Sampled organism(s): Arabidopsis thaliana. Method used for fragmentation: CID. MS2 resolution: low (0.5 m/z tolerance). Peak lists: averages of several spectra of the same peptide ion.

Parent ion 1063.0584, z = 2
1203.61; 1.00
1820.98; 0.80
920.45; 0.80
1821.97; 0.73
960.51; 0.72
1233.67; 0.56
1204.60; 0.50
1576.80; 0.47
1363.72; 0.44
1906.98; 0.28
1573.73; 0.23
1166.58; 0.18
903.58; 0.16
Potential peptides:
1. (+304.21)-MIVDEGSEGFGFTK(+304.21) (probable)
Modifications: an iTRAQ 8-plex tag on the N-terminus and an iTRAQ 8-plex tag on K14
Chemical formula: C81[13C]14H149N21[15N]2O29S
Bonds covered: 5 of 13
Residues the ladder does not order: M1-I2, V3-E5, G6-E8, F10-F12, T13-K14
Labelled peaks:
903.58 → y5
960.51 → y6
1233.67 → y9
1573.73 → b12
1576.80 → y12